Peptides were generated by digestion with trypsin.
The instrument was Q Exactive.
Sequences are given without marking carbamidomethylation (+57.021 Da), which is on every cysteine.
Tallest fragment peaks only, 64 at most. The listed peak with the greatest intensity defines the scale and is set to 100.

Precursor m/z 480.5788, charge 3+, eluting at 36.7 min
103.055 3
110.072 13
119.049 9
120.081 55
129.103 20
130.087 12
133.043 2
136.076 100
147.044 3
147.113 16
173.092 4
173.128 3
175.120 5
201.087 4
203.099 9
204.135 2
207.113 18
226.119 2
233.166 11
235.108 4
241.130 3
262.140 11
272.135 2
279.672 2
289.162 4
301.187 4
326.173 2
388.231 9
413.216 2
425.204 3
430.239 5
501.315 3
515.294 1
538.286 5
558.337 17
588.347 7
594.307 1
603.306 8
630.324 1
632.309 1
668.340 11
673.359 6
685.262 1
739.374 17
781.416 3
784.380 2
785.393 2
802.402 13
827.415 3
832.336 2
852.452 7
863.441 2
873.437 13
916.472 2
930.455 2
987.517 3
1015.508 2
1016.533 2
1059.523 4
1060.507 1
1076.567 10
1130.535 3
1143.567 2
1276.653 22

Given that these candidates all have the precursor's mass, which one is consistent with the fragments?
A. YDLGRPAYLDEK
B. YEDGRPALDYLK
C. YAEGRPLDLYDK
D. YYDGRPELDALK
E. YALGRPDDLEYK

Best fit: C
The matched b and y ions number 2 for A, 3 for B, 10 for C, 2 for D and 5 for E.

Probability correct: 0.99
Matched peaks: y1 +K 147.113; y2 +D 262.140; y3 +Y 425.204; y4 +L 538.286; y7 +PLD 863.441; y9 +GR 1076.567; y10^2 +E 603.306; y11 +A 1276.653; b2 +YA 235.108; b9 1015.508; y1-H2O 129.103; y1-NH3 130.087; y10-H2O^2 594.307; y11-NH3^2 630.324; a2 207.113; int AE-CO 173.092; int AE 201.087; int PLD 326.173; Y immonium 136.076